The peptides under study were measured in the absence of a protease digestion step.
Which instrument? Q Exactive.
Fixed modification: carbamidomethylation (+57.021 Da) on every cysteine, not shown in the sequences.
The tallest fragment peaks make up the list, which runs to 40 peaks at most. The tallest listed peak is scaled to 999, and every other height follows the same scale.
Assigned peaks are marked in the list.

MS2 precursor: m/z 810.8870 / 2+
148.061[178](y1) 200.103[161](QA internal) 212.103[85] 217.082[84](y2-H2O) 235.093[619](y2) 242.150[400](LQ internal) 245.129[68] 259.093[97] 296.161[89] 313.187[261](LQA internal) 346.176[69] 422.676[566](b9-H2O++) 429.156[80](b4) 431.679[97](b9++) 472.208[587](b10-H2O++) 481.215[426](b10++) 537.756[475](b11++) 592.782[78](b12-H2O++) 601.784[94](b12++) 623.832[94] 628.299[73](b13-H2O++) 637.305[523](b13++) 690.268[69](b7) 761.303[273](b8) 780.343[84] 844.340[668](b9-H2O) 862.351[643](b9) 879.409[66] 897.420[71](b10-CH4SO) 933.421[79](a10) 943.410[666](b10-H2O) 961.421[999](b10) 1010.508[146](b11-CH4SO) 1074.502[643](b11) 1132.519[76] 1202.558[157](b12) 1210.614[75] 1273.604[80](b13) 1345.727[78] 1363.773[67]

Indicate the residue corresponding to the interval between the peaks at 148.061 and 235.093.
The gap is 87.032, which matches serine (S), residue mass 87.032.

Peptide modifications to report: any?
Yep: oxidation on M1.

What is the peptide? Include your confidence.
M(+15.99)GHSFGGATVLQALSE
Certainty: near certain, 99%

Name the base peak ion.
m/z 961.421: b10, the first 10 residues (MGHSFGGATV), charge 1+.

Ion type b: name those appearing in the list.
b4, b7, b8, b9, b10, b11, b12 and b13.

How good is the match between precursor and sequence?
Using the theoretical m/z of 810.8880, one obtains an error of -1.2 ppm.